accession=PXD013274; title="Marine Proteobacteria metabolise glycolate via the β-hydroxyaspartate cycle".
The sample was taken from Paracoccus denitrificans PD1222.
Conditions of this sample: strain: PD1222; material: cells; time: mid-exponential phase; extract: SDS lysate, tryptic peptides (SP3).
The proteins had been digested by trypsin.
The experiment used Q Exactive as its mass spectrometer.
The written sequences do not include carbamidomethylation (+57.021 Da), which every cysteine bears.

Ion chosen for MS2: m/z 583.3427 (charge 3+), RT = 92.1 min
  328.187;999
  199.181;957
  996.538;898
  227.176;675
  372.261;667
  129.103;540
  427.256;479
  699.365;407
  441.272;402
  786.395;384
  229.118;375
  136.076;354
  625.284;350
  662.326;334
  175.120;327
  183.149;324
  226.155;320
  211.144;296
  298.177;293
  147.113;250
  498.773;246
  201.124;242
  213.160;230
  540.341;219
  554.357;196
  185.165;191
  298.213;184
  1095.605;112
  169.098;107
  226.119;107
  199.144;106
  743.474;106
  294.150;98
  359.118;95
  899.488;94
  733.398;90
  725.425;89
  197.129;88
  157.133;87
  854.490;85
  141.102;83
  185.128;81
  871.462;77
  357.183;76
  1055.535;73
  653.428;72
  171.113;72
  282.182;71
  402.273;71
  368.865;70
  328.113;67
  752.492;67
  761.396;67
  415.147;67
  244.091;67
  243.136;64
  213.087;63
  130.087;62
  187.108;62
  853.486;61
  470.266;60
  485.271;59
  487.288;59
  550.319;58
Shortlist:
  ILVDIVVPLSPDDPKK, probability 99%
Mods: none | Backbone bonds with an ion: 11 of 15 | Protein's organism: Paracoccus denitrificans
Matched peaks: y1 = 147.113; y3 = 372.261; y4 = 487.288; y6 = 699.365; y7 = 786.395; y8 = 899.488; y9 = 996.538; y9²⁺ = 498.773; y10 = 1095.605; b2 = 227.176; b4 = 441.272; b5 = 554.357; b6 = 653.428; b7 = 752.492; y1-H2O = 129.103; y1-NH3 = 130.087; y4-NH3 = 470.266; a2 = 199.181; internal PLS = 298.177; internal PDD = 328.113; internal LVD = 328.187; internal SPDD = 415.147; internal VDIV = 427.256; internal PLSPDD = 625.284